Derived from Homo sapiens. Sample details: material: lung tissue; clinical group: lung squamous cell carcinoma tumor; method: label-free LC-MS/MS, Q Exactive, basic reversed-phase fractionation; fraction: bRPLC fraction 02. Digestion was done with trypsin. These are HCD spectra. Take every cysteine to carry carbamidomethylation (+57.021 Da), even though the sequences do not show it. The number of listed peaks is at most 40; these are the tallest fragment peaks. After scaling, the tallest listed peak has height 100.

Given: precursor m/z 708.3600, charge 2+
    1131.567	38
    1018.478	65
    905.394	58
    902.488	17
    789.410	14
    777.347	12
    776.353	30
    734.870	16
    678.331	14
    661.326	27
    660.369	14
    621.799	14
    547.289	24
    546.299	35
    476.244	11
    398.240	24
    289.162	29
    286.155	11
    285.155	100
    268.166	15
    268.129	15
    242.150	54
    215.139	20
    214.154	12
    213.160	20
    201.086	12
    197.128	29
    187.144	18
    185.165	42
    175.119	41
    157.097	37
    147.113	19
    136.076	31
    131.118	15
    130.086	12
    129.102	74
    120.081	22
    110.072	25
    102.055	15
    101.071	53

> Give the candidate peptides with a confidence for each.
(carb)-LQLLEDDKENR, probability 0.99

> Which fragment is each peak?
101.071	immonium Q
102.055	immonium E
129.102	a1
157.097	b1
175.119	y1
214.154	int(QL-28)
242.150	int(QL)
268.129	b2-17
285.155	b2
289.162	y2
398.240	b3
546.299	y4
621.799	y10-17^2
661.326	y5
776.353	y6
905.394	y7
1018.478	y8
1131.567	y9

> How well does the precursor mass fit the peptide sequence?
Computed m/z 708.3599, giving +0.2 ppm error.